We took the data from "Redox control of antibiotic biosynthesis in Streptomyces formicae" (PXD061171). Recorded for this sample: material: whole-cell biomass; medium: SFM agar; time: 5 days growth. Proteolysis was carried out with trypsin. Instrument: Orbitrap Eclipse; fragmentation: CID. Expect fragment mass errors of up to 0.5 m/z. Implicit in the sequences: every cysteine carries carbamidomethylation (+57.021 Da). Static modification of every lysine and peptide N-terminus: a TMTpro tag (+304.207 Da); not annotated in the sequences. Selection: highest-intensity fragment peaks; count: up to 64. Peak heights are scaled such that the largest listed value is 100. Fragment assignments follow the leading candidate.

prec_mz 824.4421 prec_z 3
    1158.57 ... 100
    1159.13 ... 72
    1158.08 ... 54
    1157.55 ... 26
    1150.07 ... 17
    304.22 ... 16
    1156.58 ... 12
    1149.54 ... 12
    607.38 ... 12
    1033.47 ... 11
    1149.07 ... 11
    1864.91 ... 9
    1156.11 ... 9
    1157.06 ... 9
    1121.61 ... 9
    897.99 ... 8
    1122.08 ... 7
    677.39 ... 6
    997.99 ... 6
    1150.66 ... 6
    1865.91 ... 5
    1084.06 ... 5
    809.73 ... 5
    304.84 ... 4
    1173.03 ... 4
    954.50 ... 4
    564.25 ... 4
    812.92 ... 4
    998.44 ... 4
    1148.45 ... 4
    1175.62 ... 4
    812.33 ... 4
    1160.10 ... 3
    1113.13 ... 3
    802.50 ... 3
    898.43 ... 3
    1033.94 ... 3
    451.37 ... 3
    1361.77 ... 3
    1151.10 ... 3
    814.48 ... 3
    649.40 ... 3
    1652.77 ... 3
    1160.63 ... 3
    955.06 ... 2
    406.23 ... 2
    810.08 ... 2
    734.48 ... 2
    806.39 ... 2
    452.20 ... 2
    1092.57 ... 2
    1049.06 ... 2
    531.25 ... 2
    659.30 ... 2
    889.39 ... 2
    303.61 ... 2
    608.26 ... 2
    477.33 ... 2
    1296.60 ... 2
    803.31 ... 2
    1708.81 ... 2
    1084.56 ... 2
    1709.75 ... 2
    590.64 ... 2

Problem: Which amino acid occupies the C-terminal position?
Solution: Arginine [R].

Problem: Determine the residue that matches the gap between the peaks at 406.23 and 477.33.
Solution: The distance between the peaks is 71.10, which fits the residue mass of alanine (A), 71.04.

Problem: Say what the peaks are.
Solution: y2 +KR 607.38 | y2^2 304.22 | y6^2 531.25 | y7 +N 1175.62 | y8 +W 1361.77 | y13^2 897.99 | y14^2 +I 954.50 | y15^2 +S 997.99 | y16^2 +A 1033.47 | b1 +T 406.23 | b2 +A 477.33 | b3 +S 564.25 | b4 +I 677.39 | b5 +G 734.48 | b10 1296.60 | b13 +NNQ 1652.77 | b15 +PD 1864.91 | b16^2 +K 1149.54 | y4-17 802.50 | y7-18 1157.55 | y7-17 1158.57 | b4-18 659.30 | b9-18 1092.57 | y2 M+1 608.26 | y4-17 M+1 803.31 | b15 M+1 1865.91

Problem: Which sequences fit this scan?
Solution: {"TASIGSSTTWNNQPDKR": 0.99}

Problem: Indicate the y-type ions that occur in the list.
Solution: y2, y6, y7, y8, y13, y14, y15 and y16.

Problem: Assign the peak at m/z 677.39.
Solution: Peak m/z 677.39 -> b4: the first 4 residues (TASI), charge 1+.

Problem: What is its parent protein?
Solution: Large secreted protein (KY5_7925, A0A291QN84), residues 414 to 430.

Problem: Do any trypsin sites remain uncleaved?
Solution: The chain stayed uncut after K16, which makes 1.